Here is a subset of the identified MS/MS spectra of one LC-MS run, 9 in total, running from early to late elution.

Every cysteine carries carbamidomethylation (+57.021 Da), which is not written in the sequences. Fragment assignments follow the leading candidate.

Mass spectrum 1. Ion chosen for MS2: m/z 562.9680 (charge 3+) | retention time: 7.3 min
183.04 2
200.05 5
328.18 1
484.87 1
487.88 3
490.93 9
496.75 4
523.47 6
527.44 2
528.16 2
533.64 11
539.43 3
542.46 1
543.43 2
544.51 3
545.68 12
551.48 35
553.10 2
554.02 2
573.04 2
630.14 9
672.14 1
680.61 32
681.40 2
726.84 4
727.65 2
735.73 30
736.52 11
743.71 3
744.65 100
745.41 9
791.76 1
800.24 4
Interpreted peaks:
183.04  b2-17
200.05  b2
487.88  y8^2
490.93  y13-18^3 or y13-17^3
496.75  y13^3
523.47  y9^2
533.64  y14-18^3 or y14-17^3
539.43  y14^3
630.14  y11^2
680.61  y12^2
735.73  y13-18^2 or y13-17^2
744.65  y13^2
Best candidate: AQQTNVAGQKTEKQR (prob. 90%)

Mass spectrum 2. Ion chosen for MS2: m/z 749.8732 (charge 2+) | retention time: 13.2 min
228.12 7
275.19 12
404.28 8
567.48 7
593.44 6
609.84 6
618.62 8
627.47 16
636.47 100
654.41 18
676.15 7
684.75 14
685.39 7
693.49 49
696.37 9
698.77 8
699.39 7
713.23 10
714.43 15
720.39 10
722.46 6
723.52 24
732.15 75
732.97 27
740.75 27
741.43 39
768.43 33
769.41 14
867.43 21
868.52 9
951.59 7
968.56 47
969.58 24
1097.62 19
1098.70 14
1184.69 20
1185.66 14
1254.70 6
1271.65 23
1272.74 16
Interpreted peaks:
228.12  b2
275.19  y2
404.28  y3
567.48  y4
627.47  y11-18^2
636.47  y11^2
654.41  y5
693.49  y12^2
714.43  b7-17
740.75  parent-18^2
768.43  y6
769.41  y6 iso1
867.43  y7
868.52  y7 iso1
951.59  y8-17
968.56  y8
969.58  y8 iso1
1097.62  y9
1098.70  y9 iso1
1184.69  y10
1185.66  y10 iso1
1254.70  y11-17
1271.65  y11
1272.74  y11 iso1
Best candidate: LNSSETVNSYEKK (prob. 99%)

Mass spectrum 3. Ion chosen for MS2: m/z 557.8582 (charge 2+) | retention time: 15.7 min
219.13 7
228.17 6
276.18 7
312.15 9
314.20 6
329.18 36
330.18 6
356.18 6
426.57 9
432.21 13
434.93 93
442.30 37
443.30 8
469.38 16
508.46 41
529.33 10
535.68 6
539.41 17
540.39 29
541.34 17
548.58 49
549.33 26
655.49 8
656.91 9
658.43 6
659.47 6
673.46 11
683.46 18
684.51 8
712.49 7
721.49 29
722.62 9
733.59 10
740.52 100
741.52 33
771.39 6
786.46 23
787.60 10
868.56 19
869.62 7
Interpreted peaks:
219.13  a2
312.15  y3-17
329.18  y3
432.21  b4
434.93  y8^2
442.30  y4
443.30  y4 iso1
508.46  y9^2
548.58  parent-18^2
655.49  b6-18
673.46  b6
683.46  y6
684.51  y6 iso1
740.52  y7
741.52  y7 iso1
786.46  b7
787.60  b7 iso1
868.56  y8
869.62  y8 iso1
Best candidate: VFKGKLLPGR (prob. 99%)

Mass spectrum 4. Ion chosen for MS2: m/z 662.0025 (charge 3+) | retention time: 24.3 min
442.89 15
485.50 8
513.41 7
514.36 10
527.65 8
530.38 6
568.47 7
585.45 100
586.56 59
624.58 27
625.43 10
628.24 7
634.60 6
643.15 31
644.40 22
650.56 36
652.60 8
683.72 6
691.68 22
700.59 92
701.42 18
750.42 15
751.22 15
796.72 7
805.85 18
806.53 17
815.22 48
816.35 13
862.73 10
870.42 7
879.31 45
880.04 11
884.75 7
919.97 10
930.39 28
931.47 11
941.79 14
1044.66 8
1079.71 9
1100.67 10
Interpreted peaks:
442.89  b8^2
485.50  b4
513.41  y9-18^2
568.47  y5-17
585.45  y5
624.58  y17^3
643.15  b12^2
652.60  b6-18
691.68  b13-18^2
700.59  y6 or b13^2
750.42  y14^2
796.72  b15-18^2
815.22  y15^2
862.73  b16^2
879.31  y16^2
884.75  b8
930.39  y8
931.47  y8 iso1
941.79  b9
1100.67  y10
Best candidate: LNKEGKVDGLDDDPLNNK (prob. 99%)

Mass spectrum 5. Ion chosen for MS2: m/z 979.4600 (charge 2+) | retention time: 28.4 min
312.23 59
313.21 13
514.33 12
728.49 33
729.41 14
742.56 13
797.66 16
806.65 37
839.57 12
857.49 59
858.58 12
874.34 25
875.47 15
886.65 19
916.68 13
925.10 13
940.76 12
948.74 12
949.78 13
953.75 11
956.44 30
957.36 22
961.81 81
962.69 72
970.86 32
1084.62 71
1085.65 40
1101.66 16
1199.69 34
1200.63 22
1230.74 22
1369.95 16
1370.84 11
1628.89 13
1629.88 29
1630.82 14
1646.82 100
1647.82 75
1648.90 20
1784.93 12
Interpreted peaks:
312.23  y2
514.33  y4
728.49  y6
729.41  y6 iso1
742.56  y13^2 or b7-17
797.66  y15-18^2
806.65  y15^2
839.57  y7-18
857.49  y7
858.58  y7 iso1
874.34  b8
875.47  b8 iso1
886.65  y16^2
956.44  y8
957.36  y8 iso1
970.86  parent-18^2
1084.62  y9
1085.65  y9 iso1
1101.66  b10
1199.69  y10
1200.63  y10 iso1
1230.74  b11
1369.95  y12
1370.84  y12 iso1
1628.89  b15-18
1629.88  b15-17
1630.82  b15-17 iso1
1646.82  b15
1647.82  b15 iso1
Best candidate: WCGANGIDKVETLSDHR (prob. 99%)

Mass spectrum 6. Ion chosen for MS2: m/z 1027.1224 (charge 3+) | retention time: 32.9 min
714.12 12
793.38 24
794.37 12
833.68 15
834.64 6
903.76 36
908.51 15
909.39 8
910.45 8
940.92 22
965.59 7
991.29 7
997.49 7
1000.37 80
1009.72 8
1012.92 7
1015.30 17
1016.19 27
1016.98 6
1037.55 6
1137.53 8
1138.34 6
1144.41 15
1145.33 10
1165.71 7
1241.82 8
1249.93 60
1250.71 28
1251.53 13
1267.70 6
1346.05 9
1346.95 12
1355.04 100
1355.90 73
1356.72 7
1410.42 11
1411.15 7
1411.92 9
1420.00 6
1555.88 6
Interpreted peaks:
714.12  y11^2
793.38  y6
794.37  y6 iso1
833.68  y20^3
903.76  y22^3
908.51  y7
909.39  y7 iso1
965.59  y15^2
1012.92  b17-18^2
1015.30  y16^2
1037.55  y8
1144.41  b19^2
1165.71  y9
1249.93  y20^2
1346.05  y22-17^2 or y22-18^2
1355.04  y22^2
Best candidate: NQEPLPKEDVSTWECTKEDCNGWTR (prob. 90%)

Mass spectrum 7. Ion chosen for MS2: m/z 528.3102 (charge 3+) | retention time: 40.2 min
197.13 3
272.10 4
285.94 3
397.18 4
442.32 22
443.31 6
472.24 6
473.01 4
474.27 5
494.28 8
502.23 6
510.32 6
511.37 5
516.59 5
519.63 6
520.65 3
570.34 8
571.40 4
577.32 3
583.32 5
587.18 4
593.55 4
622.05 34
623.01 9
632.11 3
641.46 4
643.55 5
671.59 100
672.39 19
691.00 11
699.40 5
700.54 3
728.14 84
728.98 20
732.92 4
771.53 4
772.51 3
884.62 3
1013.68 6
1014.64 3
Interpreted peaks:
272.10  y2
442.32  y4
443.31  y4 iso1
472.24  y8^2
570.34  y5
593.55  y10^2
622.05  y11^2
671.59  y12^2
699.40  y6
728.14  y13^2
771.53  b7
884.62  b8
1013.68  b9
1014.64  b9 iso1
Best candidate: KLVGLEMIEKGIPR (prob. 90%)

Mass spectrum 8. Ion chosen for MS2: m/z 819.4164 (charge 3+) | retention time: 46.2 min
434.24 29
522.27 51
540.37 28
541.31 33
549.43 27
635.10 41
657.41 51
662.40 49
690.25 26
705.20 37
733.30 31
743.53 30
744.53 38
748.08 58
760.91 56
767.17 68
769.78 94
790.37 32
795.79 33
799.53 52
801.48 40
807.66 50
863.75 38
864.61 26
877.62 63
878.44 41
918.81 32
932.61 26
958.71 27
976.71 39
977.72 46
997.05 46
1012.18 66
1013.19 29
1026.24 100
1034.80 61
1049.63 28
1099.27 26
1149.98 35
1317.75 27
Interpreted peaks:
434.24  y4
549.43  y5
635.10  y11^2
662.40  y6
690.25  y18^3
733.30  y19^3
767.17  y20^3
790.37  y7 or b14^2
799.53  y14^2
863.75  y15^2
877.62  y8
878.44  y8 iso1
958.71  y9-18
976.71  y9
1012.18  b18^2
1034.80  y18^2
1099.27  y19^2
1149.98  y20^2
1317.75  b12
Best candidate: ASTEDVQKLTDEYVSKIDSVTK (prob. 99%)

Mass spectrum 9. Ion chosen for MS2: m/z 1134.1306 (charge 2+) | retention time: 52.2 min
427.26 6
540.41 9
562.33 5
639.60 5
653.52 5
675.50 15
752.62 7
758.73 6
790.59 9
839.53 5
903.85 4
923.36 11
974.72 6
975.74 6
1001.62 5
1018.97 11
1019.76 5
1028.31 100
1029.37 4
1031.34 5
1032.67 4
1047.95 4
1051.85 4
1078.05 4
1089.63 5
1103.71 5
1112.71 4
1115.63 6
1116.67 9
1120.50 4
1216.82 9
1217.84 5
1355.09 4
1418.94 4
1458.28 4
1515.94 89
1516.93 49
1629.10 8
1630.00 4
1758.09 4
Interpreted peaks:
562.33  y5
639.60  b6
675.50  y6
752.62  b7
758.73  y14^2
790.59  y7
903.85  y8
923.36  y17^2
974.72  y9
1028.31  y19^2
1051.85  b10
1103.71  y10
1216.82  y11
1217.84  y11 iso1
1418.94  y13
1515.94  y14
1516.93  y14 iso1
1629.10  y15
1630.00  y15 iso1
1758.09  y16
Best candidate: IVPISEIPSDLEAIDIGTKTR (prob. 99%)

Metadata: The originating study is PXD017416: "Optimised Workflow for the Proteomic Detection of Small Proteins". Organism of origin: Bacillus subtilis subsp. subtilis str. 168. Experimental condition: strain: 168 trp+; material: cells (intracellular proteins); extract: Arg-C digest; method: LTQ Orbitrap Elite, CID. These are CID spectra. Expect fragment mass errors of up to 0.5 m/z.